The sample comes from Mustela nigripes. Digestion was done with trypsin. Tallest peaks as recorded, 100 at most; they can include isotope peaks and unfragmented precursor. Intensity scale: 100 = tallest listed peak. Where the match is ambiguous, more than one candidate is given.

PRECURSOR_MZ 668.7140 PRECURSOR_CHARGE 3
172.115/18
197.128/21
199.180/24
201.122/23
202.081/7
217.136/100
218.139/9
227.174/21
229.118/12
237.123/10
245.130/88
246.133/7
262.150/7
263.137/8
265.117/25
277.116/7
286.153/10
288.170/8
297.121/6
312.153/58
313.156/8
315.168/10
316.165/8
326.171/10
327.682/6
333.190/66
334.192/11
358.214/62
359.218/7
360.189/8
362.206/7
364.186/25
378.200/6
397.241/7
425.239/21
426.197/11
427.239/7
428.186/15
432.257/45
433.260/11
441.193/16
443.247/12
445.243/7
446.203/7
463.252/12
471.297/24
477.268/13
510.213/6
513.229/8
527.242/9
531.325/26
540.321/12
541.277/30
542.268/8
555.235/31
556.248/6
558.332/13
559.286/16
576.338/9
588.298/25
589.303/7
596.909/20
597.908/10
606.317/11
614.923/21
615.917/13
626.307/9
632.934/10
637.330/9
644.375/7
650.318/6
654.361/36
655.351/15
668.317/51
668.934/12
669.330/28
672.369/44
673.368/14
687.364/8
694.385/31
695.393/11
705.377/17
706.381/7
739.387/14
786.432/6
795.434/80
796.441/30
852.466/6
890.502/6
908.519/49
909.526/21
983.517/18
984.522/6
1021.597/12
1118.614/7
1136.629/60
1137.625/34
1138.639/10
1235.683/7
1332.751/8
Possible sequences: {"MLIISNPVDILTYVVWK": "99%"}
PTMs: none
Formula: C96H154N20O24S
Monoisotopic mass: 2003.1166 Da
Error: +1.8 ppm
Bonds covered: 13 of 16
Neutral mass: 2003.120 Da
Annotated peaks: 217.136 is a2, 245.130 is b2, 795.434 is y6, 333.190 is y2, 358.214 is b3, 1136.629 is y9, 312.153 is int PVD, 908.519 is y7, 432.257 is y3, 672.369 is b6, 654.361 is b6-H2O, 1137.625 is y9 M+1, 694.385 is y5, 796.441 is y6 M+1, 531.325 is y4, 265.117 is int TY, 364.186 is int TYV, 199.180 is int LI-CO, 471.297 is b4, 201.122 is int IS, 197.128 is int PV, 425.239 is int PVDI, 227.174 is int LI, 909.526 is y7 M+1, 983.517 is b9, 655.351 is b6-NH3, 673.368 is b6 M+1, 558.332 is b5, 477.268 is int LTYV, 463.252 is int TYVV, 229.118 is int DI, 1021.597 is y8, 540.321 is b5-H2O, 443.247 is int DILT, 695.393 is y5 M+1, 433.260 is y3 M+1, 426.197 is int NPVD, 334.192 is y2 M+1, 237.123 is int TY-CO, 286.153 is int VW, 218.139 is a2 M+1, 1332.751 is y11, 316.165 is y2-NH3, 263.137 is int YV, 360.189 is int LTY-H2O, 313.156 is int PVD M+1, 1118.614 is y9-H2O, 246.133 is b2 M+1, 644.375 is a6, 362.206 is int YVV, 359.218 is b3 M+1, 202.081 is int SN, 378.200 is int LTY, 984.522 is b9 M+1, 890.502 is y7-H2O